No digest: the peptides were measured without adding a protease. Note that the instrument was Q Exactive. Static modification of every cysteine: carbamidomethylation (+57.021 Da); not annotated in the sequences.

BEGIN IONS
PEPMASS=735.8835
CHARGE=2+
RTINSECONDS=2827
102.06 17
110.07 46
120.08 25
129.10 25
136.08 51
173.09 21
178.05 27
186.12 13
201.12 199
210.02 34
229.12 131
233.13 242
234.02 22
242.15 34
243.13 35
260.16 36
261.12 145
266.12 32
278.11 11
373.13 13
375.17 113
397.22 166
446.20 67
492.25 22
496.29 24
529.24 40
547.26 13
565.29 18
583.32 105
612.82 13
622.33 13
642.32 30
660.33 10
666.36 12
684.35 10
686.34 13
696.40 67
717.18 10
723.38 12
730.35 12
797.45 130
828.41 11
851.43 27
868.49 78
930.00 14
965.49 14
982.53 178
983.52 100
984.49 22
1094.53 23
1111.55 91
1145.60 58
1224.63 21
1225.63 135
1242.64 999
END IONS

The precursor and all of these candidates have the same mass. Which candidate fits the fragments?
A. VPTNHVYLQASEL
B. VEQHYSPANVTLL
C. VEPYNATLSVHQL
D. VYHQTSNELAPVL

C

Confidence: 0.99
Annotated peaks: 1242.64 is y11 | 233.13 is PY-CO internal | 201.12 is a2 | 982.53 is y9 | 397.22 is y3 | 261.12 is PY internal | 1225.63 is y11-NH3 | 229.12 is b2 | 797.45 is y7 | 375.17 is PYN internal | 583.32 is y5 | 868.49 is y8 | 446.20 is PYNA internal | 696.40 is y6 | 1145.60 is y10 | 136.08 is imm Y | 110.07 is imm H | 260.16 is y2 | 243.13 is y2-NH3 | 242.15 is y2-H2O | 266.12 is HQ internal | 496.29 is y4 | 173.09 is AT internal | 1224.63 is y11-H2O | 102.06 is imm E | 965.49 is y9-NH3 | 686.34 is y12++ | 612.82 is y11-H2O++ | 278.11 is YN internal | 660.33 is PYNATL internal